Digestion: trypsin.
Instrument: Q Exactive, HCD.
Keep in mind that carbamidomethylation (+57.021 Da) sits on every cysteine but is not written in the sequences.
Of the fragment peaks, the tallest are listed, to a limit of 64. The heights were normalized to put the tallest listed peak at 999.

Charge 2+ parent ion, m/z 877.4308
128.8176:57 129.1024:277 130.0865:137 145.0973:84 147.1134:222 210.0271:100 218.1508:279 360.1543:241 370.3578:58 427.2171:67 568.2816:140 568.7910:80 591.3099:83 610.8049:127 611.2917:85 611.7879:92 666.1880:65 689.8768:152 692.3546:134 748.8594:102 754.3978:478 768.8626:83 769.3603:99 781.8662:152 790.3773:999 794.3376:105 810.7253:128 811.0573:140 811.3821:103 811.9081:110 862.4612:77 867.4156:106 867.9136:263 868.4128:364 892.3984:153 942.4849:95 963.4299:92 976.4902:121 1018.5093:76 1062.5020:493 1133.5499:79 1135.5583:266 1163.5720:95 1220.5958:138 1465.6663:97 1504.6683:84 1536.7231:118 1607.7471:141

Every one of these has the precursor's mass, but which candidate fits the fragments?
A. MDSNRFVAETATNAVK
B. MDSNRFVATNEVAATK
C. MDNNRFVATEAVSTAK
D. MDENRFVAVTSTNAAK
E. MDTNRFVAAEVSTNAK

The answer is D, MDENRFVAVTSTNAAK.

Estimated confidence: 99%
Peak identities: 129.1024 = y1-H2O | 130.0865 = y1-NH3 | 147.1134 = y1 | 218.1508 = y2 | 591.3099 = y6 | 689.8768 = y13++ | 692.3546 = y7 | 754.3978 = y14++ | 768.8626 = b14++ | 769.3603 = b14++ 13C | 811.9081 = y15++ | 862.4612 = y9 | 868.4128 = prec-H2O++ | 892.3984 = b7 | 963.4299 = b8 | 1062.5020 = b9 | 1135.5583 = a10 | 1163.5720 = b10 | 1465.6663 = b13 | 1536.7231 = b14 | 1607.7471 = b15